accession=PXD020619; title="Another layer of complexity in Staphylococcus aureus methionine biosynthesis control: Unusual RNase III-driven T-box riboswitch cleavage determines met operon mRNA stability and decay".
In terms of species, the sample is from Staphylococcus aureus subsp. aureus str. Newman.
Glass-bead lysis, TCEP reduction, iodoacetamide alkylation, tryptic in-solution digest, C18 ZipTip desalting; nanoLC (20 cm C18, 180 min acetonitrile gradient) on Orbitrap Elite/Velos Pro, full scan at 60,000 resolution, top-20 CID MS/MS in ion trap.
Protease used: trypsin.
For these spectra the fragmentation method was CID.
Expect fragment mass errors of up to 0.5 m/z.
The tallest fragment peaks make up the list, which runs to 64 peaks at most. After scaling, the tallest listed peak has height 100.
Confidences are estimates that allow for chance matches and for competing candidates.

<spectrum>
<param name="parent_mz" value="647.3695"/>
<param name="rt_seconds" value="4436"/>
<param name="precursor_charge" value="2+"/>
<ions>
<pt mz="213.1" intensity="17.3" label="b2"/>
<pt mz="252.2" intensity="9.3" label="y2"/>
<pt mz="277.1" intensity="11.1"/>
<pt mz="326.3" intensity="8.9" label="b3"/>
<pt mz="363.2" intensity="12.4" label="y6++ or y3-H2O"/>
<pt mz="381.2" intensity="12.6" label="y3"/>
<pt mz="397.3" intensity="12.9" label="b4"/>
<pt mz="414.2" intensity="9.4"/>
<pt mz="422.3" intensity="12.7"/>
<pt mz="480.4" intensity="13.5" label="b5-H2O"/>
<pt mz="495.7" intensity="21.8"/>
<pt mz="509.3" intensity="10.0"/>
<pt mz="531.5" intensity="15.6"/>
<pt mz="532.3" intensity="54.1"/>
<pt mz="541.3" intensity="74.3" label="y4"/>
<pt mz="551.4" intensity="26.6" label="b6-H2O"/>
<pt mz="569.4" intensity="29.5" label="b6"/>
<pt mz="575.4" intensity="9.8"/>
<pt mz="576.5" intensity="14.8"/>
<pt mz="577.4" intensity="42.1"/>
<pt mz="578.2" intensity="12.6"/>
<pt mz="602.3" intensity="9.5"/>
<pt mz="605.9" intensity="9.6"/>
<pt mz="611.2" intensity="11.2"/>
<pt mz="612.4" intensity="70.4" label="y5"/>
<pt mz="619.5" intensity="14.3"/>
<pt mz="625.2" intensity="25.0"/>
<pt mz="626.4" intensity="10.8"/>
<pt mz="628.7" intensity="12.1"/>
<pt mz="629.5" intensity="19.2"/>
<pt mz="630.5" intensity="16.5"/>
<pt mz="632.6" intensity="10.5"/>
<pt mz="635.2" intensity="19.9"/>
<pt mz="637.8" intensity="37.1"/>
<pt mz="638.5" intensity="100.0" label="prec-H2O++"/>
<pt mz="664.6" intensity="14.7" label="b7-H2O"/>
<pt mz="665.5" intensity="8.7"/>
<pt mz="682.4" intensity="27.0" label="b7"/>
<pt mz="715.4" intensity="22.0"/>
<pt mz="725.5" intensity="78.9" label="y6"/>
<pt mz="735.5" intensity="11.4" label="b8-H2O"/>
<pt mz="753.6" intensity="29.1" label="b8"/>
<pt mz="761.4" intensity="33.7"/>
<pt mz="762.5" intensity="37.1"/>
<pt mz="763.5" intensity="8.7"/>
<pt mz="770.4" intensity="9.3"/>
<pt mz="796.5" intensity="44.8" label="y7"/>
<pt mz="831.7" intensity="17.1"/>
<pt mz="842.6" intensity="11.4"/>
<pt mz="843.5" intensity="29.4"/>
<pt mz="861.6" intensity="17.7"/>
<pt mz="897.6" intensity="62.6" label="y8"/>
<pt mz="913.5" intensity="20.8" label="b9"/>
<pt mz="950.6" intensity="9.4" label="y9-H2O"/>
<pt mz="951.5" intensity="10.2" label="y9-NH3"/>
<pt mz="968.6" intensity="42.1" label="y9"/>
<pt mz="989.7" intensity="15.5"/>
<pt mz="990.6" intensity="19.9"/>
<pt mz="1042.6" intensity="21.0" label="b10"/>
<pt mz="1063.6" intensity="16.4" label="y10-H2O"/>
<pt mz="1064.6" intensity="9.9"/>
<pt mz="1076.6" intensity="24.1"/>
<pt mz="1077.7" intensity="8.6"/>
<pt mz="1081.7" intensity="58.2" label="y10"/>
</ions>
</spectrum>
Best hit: IVIATALAC[Carbamidomethyl]EPK[Label:13C(6)15N(2)] 99%
Molecular formula: C51[13C]6H100N12[15N]2O17S; Precursor mass error: -0.7 ppm; Intensity explained: 55%; Backbone bonds with an ion: 9 of 11; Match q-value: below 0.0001; Source protein: Oligopeptide transport ATP-binding protein (oppD, A0A0H3K7U1); Protein positions: 165-176; Measured neutral mass: 1292.724 Da